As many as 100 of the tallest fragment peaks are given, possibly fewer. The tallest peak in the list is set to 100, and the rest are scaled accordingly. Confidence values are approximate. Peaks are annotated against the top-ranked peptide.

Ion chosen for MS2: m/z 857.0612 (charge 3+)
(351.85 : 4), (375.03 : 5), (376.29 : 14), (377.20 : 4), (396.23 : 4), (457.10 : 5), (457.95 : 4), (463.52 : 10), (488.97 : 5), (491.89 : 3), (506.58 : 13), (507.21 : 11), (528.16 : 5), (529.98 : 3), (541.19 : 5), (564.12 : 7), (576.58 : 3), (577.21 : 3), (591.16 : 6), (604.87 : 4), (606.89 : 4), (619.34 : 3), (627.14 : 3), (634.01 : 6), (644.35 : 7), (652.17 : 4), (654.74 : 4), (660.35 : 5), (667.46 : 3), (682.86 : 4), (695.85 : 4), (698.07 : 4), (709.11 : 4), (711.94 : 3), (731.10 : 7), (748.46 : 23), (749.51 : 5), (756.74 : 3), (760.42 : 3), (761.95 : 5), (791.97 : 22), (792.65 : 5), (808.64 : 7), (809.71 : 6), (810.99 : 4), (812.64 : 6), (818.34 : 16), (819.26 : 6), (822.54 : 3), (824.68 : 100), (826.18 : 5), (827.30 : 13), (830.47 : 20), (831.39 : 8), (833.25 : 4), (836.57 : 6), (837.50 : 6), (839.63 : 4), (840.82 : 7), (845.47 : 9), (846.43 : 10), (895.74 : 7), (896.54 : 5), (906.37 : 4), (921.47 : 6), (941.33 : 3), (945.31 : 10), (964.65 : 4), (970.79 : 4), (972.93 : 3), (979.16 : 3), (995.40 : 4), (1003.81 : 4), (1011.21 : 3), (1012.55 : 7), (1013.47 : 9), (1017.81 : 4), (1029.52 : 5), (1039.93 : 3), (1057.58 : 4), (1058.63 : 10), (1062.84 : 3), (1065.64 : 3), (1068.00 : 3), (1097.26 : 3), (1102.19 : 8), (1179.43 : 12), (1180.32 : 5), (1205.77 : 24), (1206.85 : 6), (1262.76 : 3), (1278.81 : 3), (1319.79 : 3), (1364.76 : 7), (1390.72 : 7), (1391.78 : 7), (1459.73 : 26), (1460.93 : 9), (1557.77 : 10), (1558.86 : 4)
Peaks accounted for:
| m/z | ion |
|---|---|
| 376.29 | y1 |
| 463.52 | y2 |
| 748.46 | y5 |
| 1012.55 | y7 |
| 507.21 | y7²⁺ |
| 1179.43 | y8 |
| 682.86 | y11²⁺ |
| 644.35 | b4 |
| 830.47 | b6 |
| 945.31 | b7 |
| 1058.63 | b8 |
| 1205.77 | b9 |
| 1262.76 | b10 |
| 1319.79 | b11 |
| 1390.72 | b12 |
| 1557.77 | b13 |
| 1013.47 | y18-H3PO4²⁺ |
| 1459.73 | b13-H3PO4 |
| 824.68 | prec-H3PO4³⁺ |
| 377.20 | y1 iso1 |
| 749.51 | y5 iso1 |
| 831.39 | b6 iso1 |
| 1180.32 | y8 iso1 |
| 1206.85 | b9 iso1 |
| 1391.78 | b12 iso1 |
| 1460.93 | b13-H3PO4 iso1 |
| 1558.86 | b13 iso1 |
Interpretation: (tmt)-DTPTSVDLM(ox)GGAS(ph)PS(ph)PSTSK(tmt)
Confidence in the match: 98%
Modifications: a TMT 6/10/11-plex tag on the N-terminus, oxidation on M9, phosphorylation on S13, phosphorylation on S15 and a TMT 6/10/11-plex tag on K20; Precursor error: +5.6 ppm; Intensity explained: 48%; Bond coverage: 12 of 19; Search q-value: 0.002; Protein match: Liquid facets-Related, isoform D (lqfR, Q8IN05); Neutral mass: 2568.162 Da

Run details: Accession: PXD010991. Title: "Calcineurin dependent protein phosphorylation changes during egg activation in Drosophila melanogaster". The sample analysed here came from Drosophila melanogaster. Sample conditions: material: mature oocytes and activated unfertilized eggs (mixed in TMT set); extract: global proteome (high-pH reversed-phase fractions combined); mixed conditions: control and calcineurin-perturbed germline, oocyte and activated egg. Protein digestion was performed with trypsin. The instrument used was Orbitrap Fusion. Fragments were measured at unit resolution, so match them within 0.5 m/z.